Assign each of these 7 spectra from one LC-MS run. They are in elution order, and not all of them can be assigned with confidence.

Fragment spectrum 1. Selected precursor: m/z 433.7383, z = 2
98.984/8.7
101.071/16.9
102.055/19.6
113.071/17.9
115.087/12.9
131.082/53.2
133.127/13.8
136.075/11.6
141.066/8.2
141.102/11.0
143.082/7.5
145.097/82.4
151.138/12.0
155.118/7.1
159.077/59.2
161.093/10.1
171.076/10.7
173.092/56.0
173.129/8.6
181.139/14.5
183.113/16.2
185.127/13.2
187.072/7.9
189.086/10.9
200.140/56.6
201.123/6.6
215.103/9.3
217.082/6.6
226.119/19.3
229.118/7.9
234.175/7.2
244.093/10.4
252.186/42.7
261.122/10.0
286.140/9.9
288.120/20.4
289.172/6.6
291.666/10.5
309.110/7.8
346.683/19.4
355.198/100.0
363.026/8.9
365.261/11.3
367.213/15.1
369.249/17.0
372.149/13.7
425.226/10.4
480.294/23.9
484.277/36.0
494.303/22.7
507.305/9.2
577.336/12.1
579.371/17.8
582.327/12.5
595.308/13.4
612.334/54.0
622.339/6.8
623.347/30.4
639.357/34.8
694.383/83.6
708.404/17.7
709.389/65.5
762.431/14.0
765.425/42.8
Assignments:
* 694.38 = y6
* 145.10 = a2
* 173.09 = b2
* 765.43 = y7
* 623.35 = y5
* 494.30 = y4
* 102.06 = imm. E
* 226.12 = b3-H2O
* 181.14 = y1
* 365.26 = y3
* 425.23 = precursor-NH3++
Sequence: TAAEEALR[Label:13C(6)]
How sure: firm, 99%
Theoretical neutral mass: 865.4601 Da | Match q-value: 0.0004 | Measured neutral mass: 865.462 Da

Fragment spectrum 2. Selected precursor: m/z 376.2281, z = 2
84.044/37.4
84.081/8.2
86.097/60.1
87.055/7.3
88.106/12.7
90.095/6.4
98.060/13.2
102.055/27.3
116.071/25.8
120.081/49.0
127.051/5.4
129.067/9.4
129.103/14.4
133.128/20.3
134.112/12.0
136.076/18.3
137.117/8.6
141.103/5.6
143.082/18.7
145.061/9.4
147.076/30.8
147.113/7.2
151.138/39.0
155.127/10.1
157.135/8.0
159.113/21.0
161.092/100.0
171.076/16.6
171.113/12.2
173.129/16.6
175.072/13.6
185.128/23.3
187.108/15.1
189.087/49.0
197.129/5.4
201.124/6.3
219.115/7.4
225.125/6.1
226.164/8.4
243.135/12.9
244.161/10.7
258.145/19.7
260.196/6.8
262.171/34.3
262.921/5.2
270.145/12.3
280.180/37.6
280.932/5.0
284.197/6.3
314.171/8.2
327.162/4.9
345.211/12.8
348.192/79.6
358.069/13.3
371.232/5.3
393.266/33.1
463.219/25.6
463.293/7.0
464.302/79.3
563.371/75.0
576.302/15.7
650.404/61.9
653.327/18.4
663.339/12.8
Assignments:
* 161.09 = a2
* 464.30 = y4
* 563.37 = y5
* 650.40 = y6
* 86.10 = imm. L/I
* 189.09 = b2
* 151.14 = y1
* 280.18 = y2
* 84.04 = imm. E-H2O
* 262.17 = y2-H2O
* 393.27 = y3
* 102.06 = imm. E
* 185.13 = internal AL
* 159.11 = internal SV-CO
* 133.13 = y1-H2O
* 258.15 = internal SVA
* 171.08 = b2-H2O
* 187.11 = internal SV
* 243.14 = internal LE
* 270.15 = b3-H2O
* 171.11 = internal VA
* 134.11 = y1-NH3
* 314.17 = internal ALE
* 157.14 = internal AL-CO
* 284.20 = internal VAL
* 225.13 = internal LE-H2O
* 371.23 = internal SVAL
Sequence: TSVALEK[Label:2H(4)]
How sure: firm, 99%
Theoretical neutral mass: 750.4425 Da | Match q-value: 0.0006 | Measured neutral mass: 750.442 Da

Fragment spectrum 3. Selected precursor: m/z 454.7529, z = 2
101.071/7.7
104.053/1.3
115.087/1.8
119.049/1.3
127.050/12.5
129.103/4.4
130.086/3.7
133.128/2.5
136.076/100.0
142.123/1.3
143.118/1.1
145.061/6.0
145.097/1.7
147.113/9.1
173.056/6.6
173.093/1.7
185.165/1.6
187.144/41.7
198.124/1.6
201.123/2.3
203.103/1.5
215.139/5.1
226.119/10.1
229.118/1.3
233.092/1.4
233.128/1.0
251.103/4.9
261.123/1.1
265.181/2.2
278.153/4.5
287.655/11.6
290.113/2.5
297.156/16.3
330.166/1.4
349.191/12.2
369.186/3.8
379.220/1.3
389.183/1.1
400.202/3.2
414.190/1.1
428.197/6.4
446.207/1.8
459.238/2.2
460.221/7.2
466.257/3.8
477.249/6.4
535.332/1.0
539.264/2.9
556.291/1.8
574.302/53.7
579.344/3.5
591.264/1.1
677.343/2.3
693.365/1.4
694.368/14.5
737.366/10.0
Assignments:
* 187.14 = a2
* 694.37 = y6
* 215.14 = b2
* 466.26 = y4
* 579.34 = y5
* 133.13 = y1-H2O
* 677.34 = y6-NH3
* 265.18 = y2
* 330.17 = b3
* 379.22 = y3
Sequence: TIDLSNNK[Label:2H(4)]
How sure: fair, 80%
Measured neutral mass: 907.491 Da

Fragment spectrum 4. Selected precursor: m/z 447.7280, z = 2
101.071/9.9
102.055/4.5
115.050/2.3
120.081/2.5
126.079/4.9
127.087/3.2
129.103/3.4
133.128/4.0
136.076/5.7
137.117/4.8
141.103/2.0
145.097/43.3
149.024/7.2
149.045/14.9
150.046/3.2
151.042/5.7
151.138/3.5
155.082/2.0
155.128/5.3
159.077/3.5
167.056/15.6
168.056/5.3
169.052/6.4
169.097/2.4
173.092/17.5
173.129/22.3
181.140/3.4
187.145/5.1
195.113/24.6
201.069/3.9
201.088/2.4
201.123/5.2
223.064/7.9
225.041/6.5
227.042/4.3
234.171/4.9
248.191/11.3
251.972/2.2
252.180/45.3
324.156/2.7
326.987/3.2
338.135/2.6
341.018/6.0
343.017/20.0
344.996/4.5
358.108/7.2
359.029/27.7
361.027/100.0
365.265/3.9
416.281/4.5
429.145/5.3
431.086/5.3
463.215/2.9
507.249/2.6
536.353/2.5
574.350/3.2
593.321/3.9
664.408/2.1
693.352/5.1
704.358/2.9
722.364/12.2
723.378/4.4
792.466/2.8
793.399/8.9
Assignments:
* 252.18 = y2
* 145.10 = a2
* 173.09 = b2
* 722.36 = y5
* 793.40 = y6
* 155.13 = y1
* 429.15 = internal AEC[+125.0477]
* 234.17 = y2-H2O
* 137.12 = y1-H2O
* 102.06 = imm. E
* 593.32 = y4
* 365.27 = y3
* 704.36 = y5-H2O
* 155.08 = b2-H2O
Sequence: TAEC[+125.0477]IPK[+8.0142]
How sure: good, 90%
Measured neutral mass: 893.441 Da

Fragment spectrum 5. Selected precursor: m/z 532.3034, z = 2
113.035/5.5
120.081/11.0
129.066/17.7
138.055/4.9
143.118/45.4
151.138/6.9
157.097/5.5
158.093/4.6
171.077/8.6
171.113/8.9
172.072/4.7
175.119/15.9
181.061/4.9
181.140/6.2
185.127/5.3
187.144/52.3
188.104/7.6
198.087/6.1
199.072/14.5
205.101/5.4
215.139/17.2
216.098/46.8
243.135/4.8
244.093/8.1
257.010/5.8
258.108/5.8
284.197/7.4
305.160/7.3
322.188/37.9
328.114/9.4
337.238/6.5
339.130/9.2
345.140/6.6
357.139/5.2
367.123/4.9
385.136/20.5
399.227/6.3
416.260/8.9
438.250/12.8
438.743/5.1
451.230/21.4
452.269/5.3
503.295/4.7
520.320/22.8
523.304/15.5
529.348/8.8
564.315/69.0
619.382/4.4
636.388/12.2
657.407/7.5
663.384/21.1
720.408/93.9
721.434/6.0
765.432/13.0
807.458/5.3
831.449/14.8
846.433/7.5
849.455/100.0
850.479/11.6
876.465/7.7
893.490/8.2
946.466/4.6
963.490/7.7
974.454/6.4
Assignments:
* 143.12 = a2
* 523.30 = y5
* 765.43 = y7
* 636.39 = y6
* 171.11 = b2
* 893.49 = y8
* 876.47 = y8-NH3
* 151.14 = y1
* 337.24 = y3
* 452.27 = y4
Sequence: GIQEIADSVK[Label:2H(4)]
How sure: good, 90%
Theoretical neutral mass: 1062.5859 Da | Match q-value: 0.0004 | Measured neutral mass: 1062.592 Da

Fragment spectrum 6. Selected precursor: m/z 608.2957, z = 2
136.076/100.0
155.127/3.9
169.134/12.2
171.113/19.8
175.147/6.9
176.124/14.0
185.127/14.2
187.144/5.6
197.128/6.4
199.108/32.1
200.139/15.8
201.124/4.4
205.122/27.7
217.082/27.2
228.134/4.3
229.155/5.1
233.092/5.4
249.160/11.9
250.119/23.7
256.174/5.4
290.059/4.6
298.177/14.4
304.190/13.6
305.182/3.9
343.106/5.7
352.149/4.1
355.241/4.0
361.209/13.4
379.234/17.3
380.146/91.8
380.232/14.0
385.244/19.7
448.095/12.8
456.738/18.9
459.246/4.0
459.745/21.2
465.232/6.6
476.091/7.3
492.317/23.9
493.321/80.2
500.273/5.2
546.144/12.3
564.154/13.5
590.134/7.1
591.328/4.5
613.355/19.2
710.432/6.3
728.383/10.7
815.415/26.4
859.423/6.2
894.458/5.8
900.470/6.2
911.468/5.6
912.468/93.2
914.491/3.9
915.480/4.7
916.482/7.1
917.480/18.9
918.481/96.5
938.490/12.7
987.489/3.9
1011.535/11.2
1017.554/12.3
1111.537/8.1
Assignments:
* 136.08 = imm. Y
* 250.12 = a2
* 938.49 = y7
* 710.43 = y6
* 256.17 = y2
* 355.24 = y3
* 155.13 = y1
Sequence: NYC[+125.0477]NIQVTK[+8.0142]
How sure: speculative, 30%
Measured neutral mass: 1214.577 Da

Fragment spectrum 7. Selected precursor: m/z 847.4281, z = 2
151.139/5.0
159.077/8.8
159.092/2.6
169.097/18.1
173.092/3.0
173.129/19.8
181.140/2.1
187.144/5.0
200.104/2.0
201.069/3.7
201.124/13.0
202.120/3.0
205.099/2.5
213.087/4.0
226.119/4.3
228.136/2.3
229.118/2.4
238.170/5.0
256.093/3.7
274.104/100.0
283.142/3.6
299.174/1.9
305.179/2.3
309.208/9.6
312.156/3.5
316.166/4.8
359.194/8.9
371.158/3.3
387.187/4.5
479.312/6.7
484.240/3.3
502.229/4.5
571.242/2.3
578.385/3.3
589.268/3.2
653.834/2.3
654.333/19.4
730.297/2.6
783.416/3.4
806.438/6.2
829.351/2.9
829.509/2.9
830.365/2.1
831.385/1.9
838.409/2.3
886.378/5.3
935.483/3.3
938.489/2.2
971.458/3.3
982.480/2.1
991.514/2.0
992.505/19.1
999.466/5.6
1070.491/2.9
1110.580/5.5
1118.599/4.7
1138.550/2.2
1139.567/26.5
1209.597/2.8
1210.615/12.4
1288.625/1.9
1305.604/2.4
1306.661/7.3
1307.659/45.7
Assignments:
* 274.10 = b3
* 1307.66 = y12
* 1139.57 = y10
* 654.33 = y12++
* 992.51 = y9
* 169.10 = internal PA
* 201.12 = internal DL-CO
* 1210.62 = y11
* 309.21 = y3
* 359.19 = a4
* 159.08 = b2
* 479.31 = y5
* 806.44 = y7
* 151.14 = y1
* 238.17 = y2
* 316.17 = internal PAF
* 387.19 = b4
* 502.23 = internal PAFGE
* 256.09 = b3-H2O
* 484.24 = b5
* 578.39 = y6
* 935.48 = y8
* 205.10 = internal FG
* 229.12 = internal DL
* 838.41 = precursor-H2O++
Sequence: TGDLPAFGEC[+125.0477]VGIASK[+4.0251]
How sure: good, 90%
Measured neutral mass: 1692.842 Da

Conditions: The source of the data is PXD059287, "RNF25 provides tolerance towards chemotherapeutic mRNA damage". The sample was obtained from Homo sapiens. Digested with trypsin. The instrument in this experiment was Q Exactive Plus; ions were fragmented by HCD.